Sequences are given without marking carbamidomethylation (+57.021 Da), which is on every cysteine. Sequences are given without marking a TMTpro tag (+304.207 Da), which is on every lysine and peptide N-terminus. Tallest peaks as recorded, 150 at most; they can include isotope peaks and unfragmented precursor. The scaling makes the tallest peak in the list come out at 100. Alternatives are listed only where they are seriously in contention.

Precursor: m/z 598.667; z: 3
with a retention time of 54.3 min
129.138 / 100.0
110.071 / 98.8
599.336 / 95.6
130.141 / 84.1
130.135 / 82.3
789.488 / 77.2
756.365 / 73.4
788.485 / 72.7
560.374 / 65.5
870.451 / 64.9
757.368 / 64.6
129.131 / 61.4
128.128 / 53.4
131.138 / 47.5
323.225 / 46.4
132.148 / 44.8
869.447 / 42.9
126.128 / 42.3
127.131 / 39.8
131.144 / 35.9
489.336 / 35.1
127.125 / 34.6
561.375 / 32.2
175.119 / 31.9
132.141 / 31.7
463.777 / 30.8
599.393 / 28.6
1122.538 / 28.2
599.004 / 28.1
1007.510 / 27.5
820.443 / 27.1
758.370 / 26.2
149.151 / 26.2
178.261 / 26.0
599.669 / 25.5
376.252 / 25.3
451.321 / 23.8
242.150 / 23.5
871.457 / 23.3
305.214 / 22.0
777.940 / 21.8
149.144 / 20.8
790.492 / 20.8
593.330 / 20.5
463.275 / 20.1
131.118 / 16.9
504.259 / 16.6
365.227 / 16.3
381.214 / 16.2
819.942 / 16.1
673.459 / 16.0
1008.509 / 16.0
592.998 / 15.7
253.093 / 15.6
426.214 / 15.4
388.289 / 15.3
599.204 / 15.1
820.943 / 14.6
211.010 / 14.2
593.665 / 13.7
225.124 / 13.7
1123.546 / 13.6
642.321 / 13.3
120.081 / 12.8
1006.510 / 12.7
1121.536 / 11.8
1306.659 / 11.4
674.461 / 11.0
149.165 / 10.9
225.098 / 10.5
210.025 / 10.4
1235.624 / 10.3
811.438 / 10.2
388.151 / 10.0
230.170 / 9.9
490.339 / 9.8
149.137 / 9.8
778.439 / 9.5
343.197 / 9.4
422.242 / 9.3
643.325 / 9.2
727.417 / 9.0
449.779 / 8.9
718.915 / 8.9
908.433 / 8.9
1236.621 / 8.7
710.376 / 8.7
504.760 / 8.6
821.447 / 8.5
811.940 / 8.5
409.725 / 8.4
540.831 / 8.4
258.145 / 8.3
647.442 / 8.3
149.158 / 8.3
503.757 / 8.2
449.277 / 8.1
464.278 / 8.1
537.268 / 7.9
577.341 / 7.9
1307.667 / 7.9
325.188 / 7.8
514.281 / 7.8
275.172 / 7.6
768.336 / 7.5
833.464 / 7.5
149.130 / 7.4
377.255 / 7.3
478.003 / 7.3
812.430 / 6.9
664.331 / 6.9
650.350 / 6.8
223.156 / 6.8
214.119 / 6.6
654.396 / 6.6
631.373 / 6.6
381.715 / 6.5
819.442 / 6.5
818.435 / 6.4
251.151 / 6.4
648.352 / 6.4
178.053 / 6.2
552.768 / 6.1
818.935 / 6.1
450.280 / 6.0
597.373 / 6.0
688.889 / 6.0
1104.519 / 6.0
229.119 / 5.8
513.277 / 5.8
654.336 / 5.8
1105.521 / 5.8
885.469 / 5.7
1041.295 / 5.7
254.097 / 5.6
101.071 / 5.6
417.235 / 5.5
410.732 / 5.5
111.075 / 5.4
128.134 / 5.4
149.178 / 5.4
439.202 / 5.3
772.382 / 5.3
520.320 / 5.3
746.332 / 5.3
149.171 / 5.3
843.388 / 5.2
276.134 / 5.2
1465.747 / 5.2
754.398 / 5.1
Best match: ALAIDHLNED[-18.0106]QLR - favoured / ALAIDHLNE[-18.0106]DQLR - outside chance
Localization is not certain.
Precursor neutral mass: 1792.979 Da
Labelled peaks (top candidate): 129.138 -> reporter ion; 110.071 -> imm H; 130.141 -> reporter ion; 130.135 -> reporter ion; 756.365 -> y6; 788.485 -> b5; 560.374 -> b3; 757.368 -> y6 M+1; 129.131 -> reporter ion; 128.128 -> reporter ion; 131.138 -> reporter ion; 132.148 -> reporter ion; 869.447 -> y7; 126.128 -> reporter ion; 127.131 -> reporter ion; 131.144 -> reporter ion; 489.336 -> b2; 127.125 -> reporter ion; 561.375 -> b3 M+1; 175.119 -> y1; 132.141 -> reporter ion; 758.370 -> y6 M+2; 376.252 -> b1; 305.214 -> cleaved tag; 463.275 -> b6²⁺; 673.459 -> b4; 642.321 -> y5; 1006.510 -> y8; 1121.536 -> y9; 674.461 -> b4 M+1; 490.339 -> b2 M+1; 643.325 -> y5 M+1; 503.757 -> y8²⁺; 377.255 -> b1 M+1; 513.277 -> y4; 101.071 -> imm Q; 111.075 -> imm H M+1; 128.134 -> reporter ion

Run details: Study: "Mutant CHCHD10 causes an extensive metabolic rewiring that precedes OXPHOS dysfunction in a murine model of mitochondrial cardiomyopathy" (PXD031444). Origin (species): Mus musculus. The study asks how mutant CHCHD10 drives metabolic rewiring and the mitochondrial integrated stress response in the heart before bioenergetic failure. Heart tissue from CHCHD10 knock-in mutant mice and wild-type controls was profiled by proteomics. Experimental condition: material: heart. Digestion: trypsin. The mass spectrometer used was Orbitrap Fusion Lumos, with HCD as the fragmentation method.